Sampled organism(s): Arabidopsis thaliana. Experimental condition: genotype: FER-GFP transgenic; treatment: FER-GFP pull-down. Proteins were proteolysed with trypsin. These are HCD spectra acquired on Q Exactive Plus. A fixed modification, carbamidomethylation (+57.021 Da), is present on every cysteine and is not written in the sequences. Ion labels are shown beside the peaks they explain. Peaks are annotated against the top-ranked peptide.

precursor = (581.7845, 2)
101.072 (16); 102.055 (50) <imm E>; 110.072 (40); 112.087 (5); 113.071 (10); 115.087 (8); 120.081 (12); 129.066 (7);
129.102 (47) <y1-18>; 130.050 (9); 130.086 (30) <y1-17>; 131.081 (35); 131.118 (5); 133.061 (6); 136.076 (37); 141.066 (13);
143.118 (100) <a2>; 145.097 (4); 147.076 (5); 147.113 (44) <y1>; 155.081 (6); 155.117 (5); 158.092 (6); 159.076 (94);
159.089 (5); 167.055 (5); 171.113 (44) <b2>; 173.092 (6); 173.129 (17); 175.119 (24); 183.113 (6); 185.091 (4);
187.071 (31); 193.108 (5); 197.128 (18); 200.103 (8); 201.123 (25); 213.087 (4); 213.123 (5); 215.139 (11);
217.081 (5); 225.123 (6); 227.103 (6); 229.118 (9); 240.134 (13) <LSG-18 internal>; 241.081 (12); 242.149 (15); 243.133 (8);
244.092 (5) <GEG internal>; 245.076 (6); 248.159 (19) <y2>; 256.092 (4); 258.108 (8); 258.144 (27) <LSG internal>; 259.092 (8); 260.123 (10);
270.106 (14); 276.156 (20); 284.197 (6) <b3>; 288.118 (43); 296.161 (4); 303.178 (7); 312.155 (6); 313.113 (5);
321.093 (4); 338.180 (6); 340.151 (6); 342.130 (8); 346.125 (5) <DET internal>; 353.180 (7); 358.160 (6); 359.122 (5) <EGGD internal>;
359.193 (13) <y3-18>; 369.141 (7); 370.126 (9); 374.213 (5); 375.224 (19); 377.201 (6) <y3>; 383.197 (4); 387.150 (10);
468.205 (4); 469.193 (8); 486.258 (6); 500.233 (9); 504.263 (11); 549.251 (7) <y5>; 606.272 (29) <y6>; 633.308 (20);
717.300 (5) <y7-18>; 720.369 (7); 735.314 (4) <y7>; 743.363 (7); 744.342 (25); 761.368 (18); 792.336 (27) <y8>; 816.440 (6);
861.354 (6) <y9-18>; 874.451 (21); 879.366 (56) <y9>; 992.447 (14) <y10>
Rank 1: GILSGEGGDETK, near certain, 99%
Theoretical neutral mass: 1161.5513 Da
Error: +2.7 ppm
Cleavages seen: 9 of 11
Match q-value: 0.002
Cleavage: one end was not made by the enzyme
Residues whose order the peaks leave open: G1-I2, G8-D9